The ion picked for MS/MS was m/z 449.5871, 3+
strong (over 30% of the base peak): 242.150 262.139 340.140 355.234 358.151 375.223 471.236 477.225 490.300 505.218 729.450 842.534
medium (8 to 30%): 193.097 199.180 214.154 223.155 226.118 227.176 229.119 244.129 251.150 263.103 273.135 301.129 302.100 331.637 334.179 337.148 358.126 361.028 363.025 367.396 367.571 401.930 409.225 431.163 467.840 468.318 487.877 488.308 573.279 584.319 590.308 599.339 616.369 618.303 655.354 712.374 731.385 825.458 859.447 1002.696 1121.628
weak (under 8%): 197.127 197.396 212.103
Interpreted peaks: 262.139 = y2 | 358.151 = int(GYH) | 355.234 = int(IIQ) | 729.450 = y6 | 505.218 = b4 | 375.223 = y3 | 490.300 = y8++ | 842.534 = y7 | 471.236 = int(GYHI) | 477.225 = a4 | 488.308 = y4 | 590.308 = a5 | 599.339 = y5-NH3 | 616.369 = y5 | 618.303 = b5 | 859.447 = b7 | 731.385 = b6 | 244.129 = y2-H2O | 468.318 = int(IIQL)
Possible peptides:
1) FGYHIIQLIDK 99%
Formula: C65H99N15O16 | Precursor error: +0.0 ppm | Matched intensity: 55% | Cleavages seen: 7 of 10 | Protein match: Peptidyl-prolyl cis-trans isomerase SurA (surA, Q8KAA2) | Protein positions: 265-275 | Protein's organism: Chlorobaculum tepidum | Precursor neutral mass: 1345.739 Da

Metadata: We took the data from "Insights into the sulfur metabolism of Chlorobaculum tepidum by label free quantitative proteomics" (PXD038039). The specimen is from Chlorobaculum tepidum TLS. Peptides were produced with trypsin as the protease. Fragmentation technique: HCD.